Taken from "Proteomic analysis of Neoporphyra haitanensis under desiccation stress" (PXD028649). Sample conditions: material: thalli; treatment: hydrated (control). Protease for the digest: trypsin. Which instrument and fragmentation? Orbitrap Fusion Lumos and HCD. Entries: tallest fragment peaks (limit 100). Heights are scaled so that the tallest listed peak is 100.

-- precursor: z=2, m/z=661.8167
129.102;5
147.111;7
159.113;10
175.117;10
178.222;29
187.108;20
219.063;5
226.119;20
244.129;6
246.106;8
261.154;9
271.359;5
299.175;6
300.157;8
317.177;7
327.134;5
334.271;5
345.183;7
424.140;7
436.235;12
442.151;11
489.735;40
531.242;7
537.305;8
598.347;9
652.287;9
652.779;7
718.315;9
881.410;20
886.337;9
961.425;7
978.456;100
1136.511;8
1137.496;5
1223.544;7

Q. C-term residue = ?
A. Residue: lysine (K).

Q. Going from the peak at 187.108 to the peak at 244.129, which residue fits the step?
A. The residue matching the gap of 57.021 is glycine (G), residue mass 57.021.

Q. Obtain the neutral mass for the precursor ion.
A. Take the m/z, subtract 1.00728, multiply what remains by 2, and you get 1321.619 Da.

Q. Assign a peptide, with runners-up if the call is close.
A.
- VSGTPGGDDYLNK: 99%

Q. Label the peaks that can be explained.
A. y1-H2O = 129.102, y1 = 147.111, a2 = 159.113, b2 = 187.108, b3-H2O = 226.119, b3 = 244.129, internal SGT = 246.106, y2 = 261.154, b4 = 345.183, y9^2+ = 489.735, y10-H2O^2+ = 531.242, y4 = 537.305, y8 = 881.410, y9-NH3 = 961.425, y9 = 978.456, y11 = 1136.511, y12 = 1223.544

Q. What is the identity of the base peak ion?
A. For m/z 978.456, the assignment is y9: the last 9 residues (PGGDDYLNK), charge 1+.

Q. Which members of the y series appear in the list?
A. y1, y2, y4, y8, y9, y11 and y12.

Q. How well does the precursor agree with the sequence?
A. The calculated m/z equals 661.8148; accordingly, the error equals +2.9 ppm.

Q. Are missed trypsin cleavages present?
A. Zero.